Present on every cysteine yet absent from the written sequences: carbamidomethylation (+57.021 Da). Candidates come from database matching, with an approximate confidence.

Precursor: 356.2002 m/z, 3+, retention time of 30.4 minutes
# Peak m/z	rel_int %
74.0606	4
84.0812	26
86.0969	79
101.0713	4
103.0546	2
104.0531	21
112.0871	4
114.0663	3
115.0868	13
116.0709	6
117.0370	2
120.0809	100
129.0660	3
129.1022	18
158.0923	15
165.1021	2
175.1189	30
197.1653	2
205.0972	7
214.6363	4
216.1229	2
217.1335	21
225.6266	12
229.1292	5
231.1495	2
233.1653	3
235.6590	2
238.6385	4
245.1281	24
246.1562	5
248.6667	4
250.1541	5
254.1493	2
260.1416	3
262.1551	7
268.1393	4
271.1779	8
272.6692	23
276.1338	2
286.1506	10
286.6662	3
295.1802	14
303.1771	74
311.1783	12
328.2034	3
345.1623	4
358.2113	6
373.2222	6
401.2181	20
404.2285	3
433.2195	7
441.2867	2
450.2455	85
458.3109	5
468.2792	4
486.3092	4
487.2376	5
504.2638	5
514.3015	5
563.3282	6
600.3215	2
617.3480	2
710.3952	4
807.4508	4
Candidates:
1. MKPFIFGAR (prob. 99%)
PTMs: none
Elemental formula: C51H79N13O10S
Precursor error: -0.5 ppm
Intensity explained: 75%
Backbone bonds with an ion: 8 of 8
Marked peaks: 175.1189: y1, 246.1562: y2, 303.1771: y3, 450.2455: y4, 225.6266: y4(2+), 563.3282: y5, 710.3952: y6, 807.4508: y7, 404.2285: y7(2+), 468.2792: y8(2+), 260.1416: b2, 504.2638: b4, 617.3480: b5, 158.0923: y1-17, 229.1292: y2-17, 286.1506: y3-17, 433.2195: y4-17, 487.2376: b4-17, 600.3215: b5-17, 101.0713: internal GA-28, 129.0660: internal GA, 205.0972: internal FG, 217.1335: internal PF-28, 245.1281: internal PF, 276.1338: internal FGA, 358.2113: internal PFI, 373.2222: internal KPF, 486.3092: internal KPFI, 84.0812: immonium K-17, 86.0969: immonium L/I, 104.0531: immonium M, 112.0871: immonium R-17, 120.0809: immonium F

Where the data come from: Sample conditions: method: data-dependent acquisition. Cleaved with trypsin. These are HCD spectra.